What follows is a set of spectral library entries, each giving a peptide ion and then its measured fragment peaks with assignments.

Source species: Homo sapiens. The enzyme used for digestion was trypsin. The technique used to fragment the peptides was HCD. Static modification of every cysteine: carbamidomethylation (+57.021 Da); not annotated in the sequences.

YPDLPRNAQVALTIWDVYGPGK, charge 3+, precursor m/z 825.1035
(101.07,10%) "imm(Q)"
(110.07,19%)
(110.66,12%)
(115.27,10%)
(120.08,40%)
(129.10,12%) "y1-H2O"
(136.08,64%) "imm(Y)"
(147.11,18%) "y1"
(160.66,10%)
(187.14,10%)
(213.37,10%)
(239.65,10%)
(284.46,12%)
(301.19,26%) "y3"
(358.21,47%) "y4"
(374.08,12%)
(446.74,32%)
(496.28,23%)
(508.51,16%)
(521.27,47%) "y5"
(528.27,52%) "b9^2+"
(531.79,21%)
(535.51,13%)
(563.82,11%)
(567.34,11%)
(577.80,66%) "b10^2+"
(589.30,10%)
(613.32,71%) "b11^2+"
(613.83,21%)
(682.89,11%)
(698.01,11%)
(699.30,11%)
(711.39,35%)
(720.40,18%)
(735.38,35%)
(748.44,11%)
(801.51,11%)
(814.65,11%)
(819.11,13%)
(828.65,11%)
(921.44,100%) "y8"
(922.48,35%)
(960.18,13%)
(984.44,13%)
(993.07,31%)
(1029.01,11%)
(1034.53,50%) "y9"
(1035.56,24%)
(1040.56,12%) "y19-H2O^2+"
(1042.01,12%)
(1049.59,12%) "y19^2+"
(1055.56,20%)
(1062.59,13%)
(1107.60,12%)
(1135.58,57%) "y10"
(1136.63,23%)
(1154.64,12%)
(1155.65,31%)
(1225.68,31%)
(1242.35,15%)
(1248.70,37%)
(1319.76,21%)
(1336.29,12%)
(1849.03,17%)
How sure: 99%

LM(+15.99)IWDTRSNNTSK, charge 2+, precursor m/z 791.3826
(129.10,7%) "y1-H2O"
(130.09,4%) "y1-NH3"
(147.11,12%) "y1"
(155.12,5%)
(159.09,3%) "imm(W)"
(169.10,3%)
(169.13,7%)
(180.10,40%)
(183.11,11%)
(197.13,11%) "b2-CH4SO"
(233.13,4%) "a2"
(234.14,16%) "y2"
(244.10,8%)
(248.16,6%)
(254.19,5%)
(261.13,50%) "b2"
(282.18,17%)
(335.19,7%) "y3"
(374.21,13%) "b3"
(449.23,3%) "y4"
(454.23,3%) "y8^2+"
(564.29,4%)
(564.79,7%)
(587.79,4%)
(596.28,28%)
(596.79,44%)
(604.78,9%) "y10^2+"
(605.30,3%)
(643.32,4%)
(645.83,6%)
(661.32,14%) "y11^2+"
(663.33,3%)
(675.32,5%) "b5"
(694.34,4%)
(702.84,10%) "y12-CH4SO^2+"
(717.34,3%)
(734.84,14%) "y12^2+"
(741.90,3%)
(750.90,6%)
(751.37,8%)
(759.39,100%) "precursor-CH4SO^2+"
(768.88,6%)
(782.38,12%) "precursor-H2O^2+"
(783.39,6%)
(784.73,6%)
(820.41,3%)
(876.46,5%)
(907.46,14%) "y8"
(1022.48,16%) "y9"
(1095.56,4%)
(1127.59,8%)
(1128.56,10%)
(1174.57,4%)
(1191.55,26%)
(1192.56,29%)
(1193.62,10%)
(1208.55,34%) "y10"
(1216.92,3%)
(1284.66,4%)
(1304.68,7%)
(1321.64,27%) "y11"
(1348.69,6%)
(1371.73,3%)
(1435.72,4%)
How sure: 99%